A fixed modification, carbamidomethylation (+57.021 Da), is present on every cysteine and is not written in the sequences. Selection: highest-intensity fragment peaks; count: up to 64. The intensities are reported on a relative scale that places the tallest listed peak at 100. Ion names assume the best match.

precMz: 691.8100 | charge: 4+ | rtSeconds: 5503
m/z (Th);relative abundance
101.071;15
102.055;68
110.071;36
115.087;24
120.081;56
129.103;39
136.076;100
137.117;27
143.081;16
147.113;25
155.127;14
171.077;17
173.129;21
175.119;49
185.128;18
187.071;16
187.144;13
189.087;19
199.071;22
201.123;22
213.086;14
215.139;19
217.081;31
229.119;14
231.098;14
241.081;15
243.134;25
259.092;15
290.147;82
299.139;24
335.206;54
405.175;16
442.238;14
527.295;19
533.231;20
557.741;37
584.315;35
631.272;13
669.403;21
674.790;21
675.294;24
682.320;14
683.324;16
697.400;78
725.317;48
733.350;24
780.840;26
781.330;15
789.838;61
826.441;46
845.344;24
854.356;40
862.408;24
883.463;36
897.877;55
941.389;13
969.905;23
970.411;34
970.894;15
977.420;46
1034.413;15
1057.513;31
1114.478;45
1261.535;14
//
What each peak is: y1 = 175.119; y2 = 290.147; y3 = 405.175; y4 = 533.231; y6 = 733.350; y8 = 977.420; y9 = 1114.478; y9++ = 557.741; y10 = 1261.535; y10++ = 631.272; y11++ = 674.790; y12++ = 725.317; y13++ = 789.838; y14++ = 854.356; y15++ = 897.877; y16++ = 941.389; y17++ = 969.905; y18++ = 1034.413; b2 = 143.081; b5 = 527.295; b6 = 584.315; b7 = 697.400; b8 = 826.441; b9 = 883.463; b9++ = 442.238; b11 = 1057.513; y13-H2O++ = 780.840; y13-NH3++ = 781.330; y14-H2O++ = 845.344; a2 = 115.087; a7 = 669.403; internal TS-H2O = 171.077; internal SL-CO = 173.129; internal AL = 185.128; internal EG = 187.071; internal TS = 189.087; internal SE-H2O = 199.071; internal SL = 201.123; internal ET-H2O = 213.086; internal LE-CO = 215.139; internal SE = 217.081; internal ET = 231.098; internal EE-H2O = 241.081; internal LE = 243.134; internal EE = 259.092; immonium Q = 101.071; immonium E = 102.055; immonium H = 110.071; immonium F = 120.081; y11++ 13C = 675.294; y17++ 13C = 970.411
Hits:
1. AALRN[Deamidated]GLEGSSEETSFHDESLQDDR [firm, 99%]
Formula: C112H174N34O48; Precursor error: -4.0 ppm; Backbone bonds with an ion: 19 of 24; From protein: Nuclear pore complex protein Nup98-Nup96 (NUP98, P52948); Position in protein: 695-719; Order taken from the database: L3-N5, D18-E19, S20-L21

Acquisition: Organism of origin: Homo sapiens. The sample: material: formalin-fixed paraffin-embedded tumor tissue; clinical group: diffuse large B-cell lymphoma; mixed: patient tumor and super-SILAC cell line standard; extract: tryptic peptides, strong anion exchange fractionation. The peptides come from proteins digested with trypsin. Fragmented using HCD.